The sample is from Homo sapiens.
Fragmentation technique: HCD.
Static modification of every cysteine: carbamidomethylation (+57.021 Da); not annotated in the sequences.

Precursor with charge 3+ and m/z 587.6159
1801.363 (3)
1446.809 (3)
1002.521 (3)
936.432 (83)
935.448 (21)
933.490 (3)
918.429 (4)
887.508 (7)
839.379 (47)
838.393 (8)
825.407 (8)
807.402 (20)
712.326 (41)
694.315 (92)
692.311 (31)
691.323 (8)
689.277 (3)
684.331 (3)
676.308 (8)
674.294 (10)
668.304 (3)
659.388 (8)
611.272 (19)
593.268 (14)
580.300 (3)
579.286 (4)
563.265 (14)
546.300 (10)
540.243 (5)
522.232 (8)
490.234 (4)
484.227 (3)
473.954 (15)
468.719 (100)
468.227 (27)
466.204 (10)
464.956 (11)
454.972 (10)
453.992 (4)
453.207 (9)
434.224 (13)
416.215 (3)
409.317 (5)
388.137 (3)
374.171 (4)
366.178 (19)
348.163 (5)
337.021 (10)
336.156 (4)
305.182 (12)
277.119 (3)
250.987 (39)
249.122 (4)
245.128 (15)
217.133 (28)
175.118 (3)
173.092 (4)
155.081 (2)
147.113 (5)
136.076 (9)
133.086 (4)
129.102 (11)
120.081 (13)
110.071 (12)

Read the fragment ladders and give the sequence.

Neutral mass 1759.826 Da (precursor m/z 587.6159, 3+).

y ions, from the C-terminus, starting at water plus a proton (19.018):
y1 147.113: +128.095 = K
y3 305.182: +158.069 = a gap that may be A + S, or G + T (this step gives no order)
y4 434.224: +129.042 = E
y5 563.265: +129.041 = E
y6 692.311: +129.046 = a mass that would fit E
y7 839.379: +147.068 = F
y8 936.432: +97.053 = P
From: last y ion; to: whole peptide (MH+); difference: 824.40 = a gap (residues unknown)

b ladder from the N-terminus, baseline proton = 1.007:
b 366.178: +365.171 = a gap (residues unknown)
b 453.207: +87.029 = S
b 540.243: +87.036 = S
b 611.272: +71.029 = A
b 712.326: +101.054 = T
b 825.407: +113.081 = L/I

The steps fix [gap 365.171]SSATLPF[gap 129.046]EE[gap 158.069]K, where a mass stands for residues that they leave open. Mass does not tell L from I, so L stands for either.

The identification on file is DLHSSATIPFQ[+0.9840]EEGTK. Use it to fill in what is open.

DLH weighs 365.170, for the gap of 365.171.
Q[+0.9840] weighs 129.043, for the gap of 129.046.
GT weighs 158.069, for the gap of 158.069.
Total: 1759.826 Da calculated, 1759.826 Da from the precursor.

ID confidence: confident
Peak identities: 468.719 -> y8²⁺ | 694.315 -> b7-H2O | 936.432 -> y8 | 839.379 -> y7 | 712.326 -> b7 | 692.311 -> y6 | 217.133 -> PF-CO internal | 807.402 -> b8-H2O | 611.272 -> b6 | 366.178 -> b3 | 245.128 -> PF internal | 563.265 -> y5 | 593.268 -> b6-H2O | 120.081 -> Imm-F | 434.224 -> y4 | 305.182 -> y3 | 110.071 -> Imm-H | 129.102 -> y1-H2O | 674.294 -> y6-H2O | 453.207 -> b4 | 825.407 -> b8 | 522.232 -> b5-H2O | 147.113 -> y1 | 540.243 -> b5 | 348.163 -> b3-H2O | 374.171 -> PFQ[+0.9840] internal | 918.429 -> y8-H2O | 249.122 -> FQ[+0.9840]-CO internal | 173.092 -> AT internal | 277.119 -> FQ[+0.9840] internal | 416.215 -> y4-H2O | 684.331 -> a7 | 689.277 -> PFQ[+0.9840]EEG internal | 388.137 -> Q[+0.9840]EE internal | 155.081 -> AT-H2O internal